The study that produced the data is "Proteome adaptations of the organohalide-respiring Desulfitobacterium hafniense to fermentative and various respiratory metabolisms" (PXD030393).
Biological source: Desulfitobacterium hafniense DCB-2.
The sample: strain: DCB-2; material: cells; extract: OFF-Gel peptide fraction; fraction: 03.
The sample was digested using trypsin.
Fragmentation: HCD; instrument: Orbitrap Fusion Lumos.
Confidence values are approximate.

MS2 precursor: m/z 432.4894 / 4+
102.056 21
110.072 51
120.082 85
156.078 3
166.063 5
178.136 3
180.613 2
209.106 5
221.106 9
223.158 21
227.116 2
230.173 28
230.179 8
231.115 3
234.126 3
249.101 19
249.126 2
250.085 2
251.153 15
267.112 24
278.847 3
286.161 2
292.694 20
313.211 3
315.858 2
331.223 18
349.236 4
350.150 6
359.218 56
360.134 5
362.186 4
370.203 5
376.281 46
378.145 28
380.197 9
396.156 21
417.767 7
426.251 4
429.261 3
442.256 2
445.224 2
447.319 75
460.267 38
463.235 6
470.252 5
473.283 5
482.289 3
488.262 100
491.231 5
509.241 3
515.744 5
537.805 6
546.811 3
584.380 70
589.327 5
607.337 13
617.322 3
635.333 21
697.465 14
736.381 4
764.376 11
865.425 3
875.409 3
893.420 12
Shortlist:
1. [TMT6plex]-EEFEEHIHAK[TMT6plex] - 0.99
Modifications: a TMT 6/10/11-plex tag on the N-terminus and a TMT 6/10/11-plex tag on K10; Elemental formula: C72[13C]8H121N17[15N]2O23; Mass error: +11.2 ppm; Backbone bonds with an ion: 9 of 9; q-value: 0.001; Species: Desulfitobacterium hafniense; Precursor neutral mass: 1725.928 Da
Peak identities: 488.262 b2, 120.082 imm F, 447.319 y2, 584.380 y3, 359.218 b1, 110.072 imm H, 376.281 y1, 460.267 a2, 230.173 tag ion, 378.145 internal-EEH-H2O, 267.112 internal-EH, 635.333 b3, 396.156 internal-EEH, 223.158 internal-HI-CO, 102.056 imm E, 292.694 y3^2+, 249.101 internal-EH-H2O, 331.223 a1, 251.153 internal-HI, 697.465 y4, 607.337 a3, 893.420 b5, 764.376 b4, 380.197 internal-EHI, 417.767 y5^2+, 537.805 y7-H2O^2+, 209.106 internal-HA, 515.744 b6^2+, 470.252 b2-H2O, 473.283 y6-H2O^2+, 736.381 a4, 349.236 y4^2+, 362.186 internal-EHI-H2O, 617.322 b3-H2O, 546.811 y7^2+, 482.289 y6^2+, 865.425 a5, 875.409 b5-H2O, 509.241 internal-EEHI, 278.847 y5^3+